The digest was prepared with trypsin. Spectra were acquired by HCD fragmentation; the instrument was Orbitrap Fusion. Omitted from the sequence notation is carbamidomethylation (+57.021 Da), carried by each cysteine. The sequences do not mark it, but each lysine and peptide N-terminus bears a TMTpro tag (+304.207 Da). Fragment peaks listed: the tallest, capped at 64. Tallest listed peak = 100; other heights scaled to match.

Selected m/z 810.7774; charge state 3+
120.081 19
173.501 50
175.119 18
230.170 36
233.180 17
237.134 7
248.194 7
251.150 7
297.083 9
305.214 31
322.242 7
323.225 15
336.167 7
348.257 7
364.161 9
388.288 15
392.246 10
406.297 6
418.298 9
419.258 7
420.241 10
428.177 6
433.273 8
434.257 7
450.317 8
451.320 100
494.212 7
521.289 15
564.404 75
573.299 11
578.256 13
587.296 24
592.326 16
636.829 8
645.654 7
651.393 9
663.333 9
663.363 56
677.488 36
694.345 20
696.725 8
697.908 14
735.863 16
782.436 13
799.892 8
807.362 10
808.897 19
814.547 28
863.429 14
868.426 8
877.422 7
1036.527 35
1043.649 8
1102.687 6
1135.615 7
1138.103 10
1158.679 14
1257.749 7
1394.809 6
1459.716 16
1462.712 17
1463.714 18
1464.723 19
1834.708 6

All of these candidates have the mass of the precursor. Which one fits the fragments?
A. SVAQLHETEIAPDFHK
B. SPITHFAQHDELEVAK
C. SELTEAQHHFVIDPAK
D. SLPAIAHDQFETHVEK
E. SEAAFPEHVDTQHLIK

E, which is SEAAFPEHVDTQHLIK. Matched b and y fragment ions: 2 for A, 2 for B, 3 for C, 2 for D and 19 for E.

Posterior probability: 0.99
Peak identities:
imm F	120.081
internal HV	237.134
internal HL	251.150
tag ion	305.214
internal PEH	364.161
b(1)	392.246
y(1)	451.320
b(2)	521.289
y(2)	564.404
internal PEHVD	578.256
b(8)^2+	587.296
b(3)	592.326
b(9)^2+	636.829
b(4)	663.363
y(3)	677.488
b(10)^2+	694.345
y(9)^2+	697.908
b(11)-H2O^2+	735.863
b(12)-H2O^2+	799.892
b(12)^2+	808.897
y(4)	814.547
b(13)-H2O^2+	868.426
b(13)^2+	877.422
b(7)	1036.527
y(6)	1043.649
y(7)	1158.679
y(8)	1257.749
y(9)	1394.809